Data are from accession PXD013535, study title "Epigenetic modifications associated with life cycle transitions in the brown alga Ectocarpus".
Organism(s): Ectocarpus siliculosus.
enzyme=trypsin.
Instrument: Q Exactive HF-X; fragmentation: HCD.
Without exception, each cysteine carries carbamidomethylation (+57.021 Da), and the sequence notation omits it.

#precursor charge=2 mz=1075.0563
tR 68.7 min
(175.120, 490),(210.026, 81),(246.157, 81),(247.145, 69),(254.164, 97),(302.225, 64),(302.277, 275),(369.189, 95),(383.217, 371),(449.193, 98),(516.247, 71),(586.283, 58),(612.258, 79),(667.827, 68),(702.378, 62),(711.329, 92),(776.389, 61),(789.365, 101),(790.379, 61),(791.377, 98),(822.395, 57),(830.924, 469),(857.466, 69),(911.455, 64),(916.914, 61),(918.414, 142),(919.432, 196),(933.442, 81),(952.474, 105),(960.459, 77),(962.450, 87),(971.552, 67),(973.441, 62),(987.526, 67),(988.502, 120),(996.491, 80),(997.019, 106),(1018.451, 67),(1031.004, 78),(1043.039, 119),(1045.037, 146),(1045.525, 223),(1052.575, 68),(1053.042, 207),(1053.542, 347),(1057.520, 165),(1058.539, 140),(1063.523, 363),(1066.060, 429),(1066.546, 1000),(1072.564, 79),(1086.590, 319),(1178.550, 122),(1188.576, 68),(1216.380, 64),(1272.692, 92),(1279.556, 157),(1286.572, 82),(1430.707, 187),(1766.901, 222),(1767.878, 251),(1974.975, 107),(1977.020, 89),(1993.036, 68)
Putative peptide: VFLENVIRDSVTYTEHAR
Estimated confidence: secure
Modifications: none
Monoisotopic mass: 2148.0964 Da
Error: +0.8 ppm
Intensity explained: 51%
Backbone bonds with an ion: 10 of 17
Precursor neutral mass: 2148.098 Da
Order taken from the database: V1-F2, L3-E4, N5-V6, S10-V11, T12-E15
Interpreted peaks: y1 at 175.120, y2 at 246.157, b2 at 247.145, y3 at 383.217, b5-17 at 586.283, y11^2 at 667.827, b6 at 702.378, y14-17^2 at 822.395, y14^2 at 830.924, b16^2 at 952.474, b8 at 971.552, y9-18 at 1045.525, y9 at 1063.523, precursor-18^2 at 1066.060, precursor-17^2 at 1066.546, b9 at 1086.590, y10 at 1178.550, b11 at 1272.692, y12-17 at 1430.707, b15 at 1766.901, b17 at 1974.975